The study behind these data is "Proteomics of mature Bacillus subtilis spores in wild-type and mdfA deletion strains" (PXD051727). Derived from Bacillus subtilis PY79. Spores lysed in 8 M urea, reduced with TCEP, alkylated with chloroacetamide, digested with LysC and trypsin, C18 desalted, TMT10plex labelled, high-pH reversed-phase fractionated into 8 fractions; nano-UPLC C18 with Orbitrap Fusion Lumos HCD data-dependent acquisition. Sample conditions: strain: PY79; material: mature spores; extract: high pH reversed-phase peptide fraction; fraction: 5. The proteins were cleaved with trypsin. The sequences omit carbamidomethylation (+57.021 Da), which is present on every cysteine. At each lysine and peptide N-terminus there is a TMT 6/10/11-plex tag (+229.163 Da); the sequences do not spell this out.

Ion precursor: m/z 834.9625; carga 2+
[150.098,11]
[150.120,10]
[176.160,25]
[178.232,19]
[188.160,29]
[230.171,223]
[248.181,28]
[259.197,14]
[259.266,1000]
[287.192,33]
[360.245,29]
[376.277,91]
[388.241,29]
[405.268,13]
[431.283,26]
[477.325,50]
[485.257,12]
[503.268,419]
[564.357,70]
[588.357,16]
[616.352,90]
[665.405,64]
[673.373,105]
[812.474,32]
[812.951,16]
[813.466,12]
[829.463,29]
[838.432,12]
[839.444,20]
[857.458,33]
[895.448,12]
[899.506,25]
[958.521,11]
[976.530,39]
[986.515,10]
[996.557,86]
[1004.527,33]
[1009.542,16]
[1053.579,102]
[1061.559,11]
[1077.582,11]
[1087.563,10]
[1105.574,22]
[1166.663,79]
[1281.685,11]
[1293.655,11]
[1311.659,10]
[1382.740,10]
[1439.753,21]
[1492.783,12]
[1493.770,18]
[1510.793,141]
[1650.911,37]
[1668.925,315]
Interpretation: GTDLGPSFTSTK
Posterior probability: 99%
Modified residues: only the fixed ones | Chemical formula: C68[13C]8H123N15[15N]2O24 | Calculated mass: 1667.9136 Da | Bond coverage: 11 of 11 | Measured neutral mass: 1667.910 Da
Interpreted peaks: 230.171: cleaved tag | 259.197: a1 | 287.192: b1 | 360.245: a2 | 376.277: y1 | 388.241: b2 | 477.325: y2 | 485.257: b3-H2O | 503.268: b3 | 564.357: y3 | 588.357: a4 | 616.352: b4 | 665.405: y4 | 673.373: b5 | 812.474: y5 | 829.463: a7 | 839.444: b7-H2O | 857.458: b7 | 899.506: y6 | 976.530: a8 | 986.515: b8-H2O | 996.557: y7 | 1004.527: b8 | 1053.579: y8 | 1077.582: a9 | 1087.563: b9-H2O | 1105.574: b9 | 1166.663: y9 | 1281.685: y10 | 1293.655: b11 | 1382.740: y11 | 1668.925: precursor